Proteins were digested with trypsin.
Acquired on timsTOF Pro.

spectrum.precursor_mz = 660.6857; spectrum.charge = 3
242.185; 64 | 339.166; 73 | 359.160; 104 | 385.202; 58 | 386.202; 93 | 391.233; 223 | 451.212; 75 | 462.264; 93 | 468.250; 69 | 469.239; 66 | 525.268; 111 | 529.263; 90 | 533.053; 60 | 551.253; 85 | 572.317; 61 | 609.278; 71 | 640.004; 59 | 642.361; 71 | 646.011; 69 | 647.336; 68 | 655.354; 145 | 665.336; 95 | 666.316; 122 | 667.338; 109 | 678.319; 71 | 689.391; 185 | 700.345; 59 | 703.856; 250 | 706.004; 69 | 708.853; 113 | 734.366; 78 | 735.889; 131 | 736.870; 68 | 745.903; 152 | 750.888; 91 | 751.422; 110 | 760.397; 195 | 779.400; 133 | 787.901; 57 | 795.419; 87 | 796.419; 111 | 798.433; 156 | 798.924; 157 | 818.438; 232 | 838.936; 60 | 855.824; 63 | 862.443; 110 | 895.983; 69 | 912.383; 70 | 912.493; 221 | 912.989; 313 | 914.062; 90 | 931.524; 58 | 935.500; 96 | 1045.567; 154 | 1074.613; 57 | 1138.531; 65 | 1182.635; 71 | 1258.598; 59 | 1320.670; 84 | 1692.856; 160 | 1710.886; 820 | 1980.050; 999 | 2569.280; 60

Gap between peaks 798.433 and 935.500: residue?
Gap of 137.067 observed, consistent with residue mass 137.059 for histidine (H).

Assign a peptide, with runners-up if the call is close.
(+57.02)-VIDKDGIHNLENIAFPK (0.85) / other (0.15)

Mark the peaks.
* 242.185 = a2
* 385.202 = b3
* 391.233 = y3
* 462.264 = y4
* 468.250 = b8^2
* 525.268 = b9^2
* 667.338 = b6-H2O
* 689.391 = y6
* 750.888 = b13-H2O^2
* 795.419 = b14^2
* 798.433 = b7
* 818.438 = y7
* 912.493 = y16^2
* 912.989 = y16^2+i
* 931.524 = y8
* 935.500 = b8
* 1045.567 = y9
* 1182.635 = y10
* 1692.856 = y15-H2O
* 1710.886 = y15
* 1980.050 = precursor

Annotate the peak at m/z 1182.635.
m/z 1182.635 is identified as y10, representing the last 10 residues (HNLENIAFPK), charge 1+.

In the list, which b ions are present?
b3, b7, b8, b9 and b14.

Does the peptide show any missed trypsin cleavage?
Count: 1. Location: after K4.

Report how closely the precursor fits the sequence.
The error is -6.2 ppm relative to the theoretical m/z of 660.6898.